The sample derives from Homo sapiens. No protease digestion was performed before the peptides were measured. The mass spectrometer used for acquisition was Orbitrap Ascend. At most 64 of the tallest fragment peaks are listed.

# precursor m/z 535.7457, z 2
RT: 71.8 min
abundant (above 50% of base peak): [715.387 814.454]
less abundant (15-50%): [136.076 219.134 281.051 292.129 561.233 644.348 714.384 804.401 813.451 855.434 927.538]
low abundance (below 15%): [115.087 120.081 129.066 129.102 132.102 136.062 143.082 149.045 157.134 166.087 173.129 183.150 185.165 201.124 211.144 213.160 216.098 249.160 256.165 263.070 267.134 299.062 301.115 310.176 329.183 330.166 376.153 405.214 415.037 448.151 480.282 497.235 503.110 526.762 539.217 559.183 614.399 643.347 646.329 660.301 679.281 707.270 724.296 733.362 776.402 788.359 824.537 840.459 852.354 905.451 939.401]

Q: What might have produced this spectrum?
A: GQDM(+15.99)LYQSL
Match confidence: 99%

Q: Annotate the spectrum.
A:
* 219.134 = y2
* 136.076 = Imm-Y
* 561.233 = b5
* 724.296 = b6
* 132.102 = y1
* 497.235 = b5-CH4SO
* 329.183 = y3-H2O
* 660.301 = b6-CH4SO
* 788.359 = b7-CH4SO
* 201.124 = y2-H2O
* 301.115 = b3
* 448.151 = b4
* 852.354 = b7
* 330.166 = y3-NH3
* 707.270 = b6-NH3
Likely interfering peptide: AAIVAYGLYK, 2+, precursor 534.81. Ions: b2 143.082, b3 256.165, y2 310.176, y4 480.282, y5 643.347, y6 714.384, y7 813.451